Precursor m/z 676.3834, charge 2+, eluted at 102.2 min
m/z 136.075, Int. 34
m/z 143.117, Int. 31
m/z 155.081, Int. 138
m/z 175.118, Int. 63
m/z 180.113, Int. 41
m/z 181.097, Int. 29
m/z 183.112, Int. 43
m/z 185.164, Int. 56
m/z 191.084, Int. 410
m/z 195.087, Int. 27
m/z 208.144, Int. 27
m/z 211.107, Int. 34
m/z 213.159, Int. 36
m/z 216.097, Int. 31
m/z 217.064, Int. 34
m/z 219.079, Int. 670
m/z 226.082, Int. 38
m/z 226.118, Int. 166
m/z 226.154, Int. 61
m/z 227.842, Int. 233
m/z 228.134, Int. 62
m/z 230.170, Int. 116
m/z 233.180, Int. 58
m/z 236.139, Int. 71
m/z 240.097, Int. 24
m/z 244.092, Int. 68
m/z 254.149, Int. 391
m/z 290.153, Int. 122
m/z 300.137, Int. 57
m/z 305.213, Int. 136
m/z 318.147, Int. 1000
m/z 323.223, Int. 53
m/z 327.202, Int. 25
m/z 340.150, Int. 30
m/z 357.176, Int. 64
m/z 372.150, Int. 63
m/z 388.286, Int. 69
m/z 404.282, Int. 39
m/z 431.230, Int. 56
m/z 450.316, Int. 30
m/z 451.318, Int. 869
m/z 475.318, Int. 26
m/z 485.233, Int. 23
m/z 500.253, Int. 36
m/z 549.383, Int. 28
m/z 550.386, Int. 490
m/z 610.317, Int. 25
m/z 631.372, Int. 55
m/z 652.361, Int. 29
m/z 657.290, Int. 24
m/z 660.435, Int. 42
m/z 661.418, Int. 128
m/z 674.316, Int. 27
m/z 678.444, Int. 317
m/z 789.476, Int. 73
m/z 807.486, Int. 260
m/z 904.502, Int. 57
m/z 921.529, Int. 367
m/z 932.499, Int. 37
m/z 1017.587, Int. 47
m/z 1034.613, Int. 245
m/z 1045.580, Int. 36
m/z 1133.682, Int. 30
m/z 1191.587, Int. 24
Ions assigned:
ion	m/z
y(1) +K[TMTpro]	451.318
y(2) +V	550.386
y(3) +Q	678.444
y(4) +E	807.486
y(5) +N	921.529
y(6) +L	1034.613
y(7) +V	1133.682
b(2) +M[Oxidation]A	219.079
b(3) +V	318.147
b(4) +L	431.230
b(6) +NE	674.316
y(3)-H2O	660.435
y(3)-NH3	661.418
y(4)-H2O	789.476
y(5)-NH3	904.502
y(6)-NH3	1017.587
b(2)-CH4SO	155.081
b(3)-CH4SO	254.149
b(3)-H2O	300.137
b(6)-CH4SO	610.317
b(6)-NH3	657.290
a(2)	191.084
a(3)	290.153
int. VL-CO	185.164
int. VL	213.159
int. NE-CO	216.097
int. NE-H2O	226.082
int. LN	228.134
int. NE	244.092
int. VLN	327.202
int. LNE	357.176
int. NEQ	372.150
int. LNEQ	485.233
cleaved tag	305.213
Match: M[Oxidation]AVLNEQVK[TMTpro] (confident, 99%)
Molecular formula: C52[13C]7H103N13[15N]2O18S | Calculated monoisotopic mass: 1350.7502 Da | Error: +1.5 ppm | Bond coverage: 7 of 8 | Measured neutral mass: 1350.752 Da

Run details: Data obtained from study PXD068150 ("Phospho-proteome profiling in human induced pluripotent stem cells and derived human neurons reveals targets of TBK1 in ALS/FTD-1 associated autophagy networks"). Sampled organism(s): Homo sapiens. Sample details: method: TMTpro 18-plex, Orbitrap HCD MS2. Cleaved with trypsin. Fragmentation type: HCD.